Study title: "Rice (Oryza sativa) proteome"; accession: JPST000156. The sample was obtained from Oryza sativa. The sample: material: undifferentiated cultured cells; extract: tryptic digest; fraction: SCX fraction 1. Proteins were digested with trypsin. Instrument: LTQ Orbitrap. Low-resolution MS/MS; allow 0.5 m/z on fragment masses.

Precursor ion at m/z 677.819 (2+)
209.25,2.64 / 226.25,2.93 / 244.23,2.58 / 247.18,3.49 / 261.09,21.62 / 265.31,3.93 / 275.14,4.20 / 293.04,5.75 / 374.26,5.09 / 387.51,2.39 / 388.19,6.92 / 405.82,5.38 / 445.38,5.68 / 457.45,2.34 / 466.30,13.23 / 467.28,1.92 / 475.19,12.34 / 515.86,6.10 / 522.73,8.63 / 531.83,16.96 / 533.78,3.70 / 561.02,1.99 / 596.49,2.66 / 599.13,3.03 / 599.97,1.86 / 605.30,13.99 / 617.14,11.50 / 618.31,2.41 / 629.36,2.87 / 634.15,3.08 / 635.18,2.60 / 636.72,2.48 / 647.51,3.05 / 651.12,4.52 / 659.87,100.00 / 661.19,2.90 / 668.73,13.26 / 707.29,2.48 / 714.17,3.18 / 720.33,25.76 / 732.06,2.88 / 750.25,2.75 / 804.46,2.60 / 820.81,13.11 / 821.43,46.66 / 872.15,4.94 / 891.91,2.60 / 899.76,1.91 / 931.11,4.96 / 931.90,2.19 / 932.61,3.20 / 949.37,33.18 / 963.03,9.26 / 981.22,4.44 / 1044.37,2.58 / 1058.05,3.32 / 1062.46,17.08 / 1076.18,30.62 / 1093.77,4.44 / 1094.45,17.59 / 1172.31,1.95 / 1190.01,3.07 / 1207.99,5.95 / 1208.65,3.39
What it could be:
  EYLQTDC(cam)AINK (99%)
Modifications: carbamidomethylation on C7
Monoisotopic mass: 1353.6235 Da
Cleavages seen: 8 of 10
Protein: Uncharacterized protein (OsJ_33523, B9GA62)
What each peak is: 821.43 y7, 949.37 y8, 720.33 y6, 261.09 y2, 1094.45 b9, 1062.46 y9, 531.83 y9++, 605.30 y5, 668.73 prec-H2O++, 466.30 y8-H2O++, 475.19 y8++, 617.14 b5-H2O, 522.73 y9-H2O++, 388.19 b3-H2O, 293.04 b2, 445.38 y4, 374.26 y3, 981.22 b8, 275.14 b2-H2O, 750.25 b6